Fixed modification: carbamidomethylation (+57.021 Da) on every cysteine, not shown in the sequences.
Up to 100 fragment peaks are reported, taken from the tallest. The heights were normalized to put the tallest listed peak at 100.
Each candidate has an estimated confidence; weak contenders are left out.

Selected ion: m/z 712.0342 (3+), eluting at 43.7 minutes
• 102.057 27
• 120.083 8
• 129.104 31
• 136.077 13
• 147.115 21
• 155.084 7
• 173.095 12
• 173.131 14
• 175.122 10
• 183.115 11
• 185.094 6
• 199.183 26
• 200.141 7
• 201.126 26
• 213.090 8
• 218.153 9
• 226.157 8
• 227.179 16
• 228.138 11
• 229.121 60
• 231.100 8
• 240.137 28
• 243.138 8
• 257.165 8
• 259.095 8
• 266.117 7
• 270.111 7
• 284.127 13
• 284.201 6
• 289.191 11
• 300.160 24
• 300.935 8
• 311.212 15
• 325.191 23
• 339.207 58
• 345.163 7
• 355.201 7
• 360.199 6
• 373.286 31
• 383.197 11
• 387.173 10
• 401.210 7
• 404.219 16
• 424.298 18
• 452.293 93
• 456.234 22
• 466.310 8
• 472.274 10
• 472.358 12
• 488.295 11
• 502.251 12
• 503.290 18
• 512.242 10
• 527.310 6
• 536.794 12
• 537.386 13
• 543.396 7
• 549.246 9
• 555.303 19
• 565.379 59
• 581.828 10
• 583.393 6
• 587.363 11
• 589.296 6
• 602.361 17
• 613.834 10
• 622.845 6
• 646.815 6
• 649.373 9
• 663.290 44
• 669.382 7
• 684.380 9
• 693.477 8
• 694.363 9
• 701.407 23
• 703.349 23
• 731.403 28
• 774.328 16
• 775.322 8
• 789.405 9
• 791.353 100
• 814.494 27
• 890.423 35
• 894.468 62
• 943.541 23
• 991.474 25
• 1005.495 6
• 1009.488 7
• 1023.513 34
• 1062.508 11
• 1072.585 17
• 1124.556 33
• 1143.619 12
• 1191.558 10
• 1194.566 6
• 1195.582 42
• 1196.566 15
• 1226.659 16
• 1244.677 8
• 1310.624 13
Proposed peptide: KPYVVNIEEATVQND(-18.01)NYR
Estimated probability: 0.85
Runners-up: nothing close
Modifications: dehydration on D15
Formula: C94H144N26O31
Calculated mass: 2133.0491 Da
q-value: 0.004
From protein: Cupin type-2 domain-containing protein (BN424_mp0067, A0A1Z5AYQ9)
Species: Carnobacterium maltaromaticum
Measured neutral mass: 2133.081 Da
Stretches of unproven order: K1-P2, Y3-V4, D15-Y17
Peak identities:
102.057	E immonium
136.077	Y immonium
175.122	y1
226.157	b2
360.199	PYV internal
387.173	y6-H2O^2
401.210	EATV internal
472.274	b8^2
488.295	b4
536.794	b9^2
549.246	y4
587.363	b5
613.834	b11-H2O^2
622.845	b11^2
663.290	y5
684.380	b6-NH3
701.407	b6
774.328	y6-NH3
791.353	y6
814.494	b7
890.423	y7
943.541	b8
991.474	y8
1062.508	y9
1072.585	b9
1143.619	b10
1191.558	y10
1226.659	b11-H2O
1244.677	b11

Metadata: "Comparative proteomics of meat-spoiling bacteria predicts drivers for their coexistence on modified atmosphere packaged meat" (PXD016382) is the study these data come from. Sample conditions: material: bacterial cells; medium: meat simulation medium; time: exponential growth phase. The peptides come from proteins digested with trypsin. Instrument used: Q Exactive HF-X. Fragmentation used: HCD.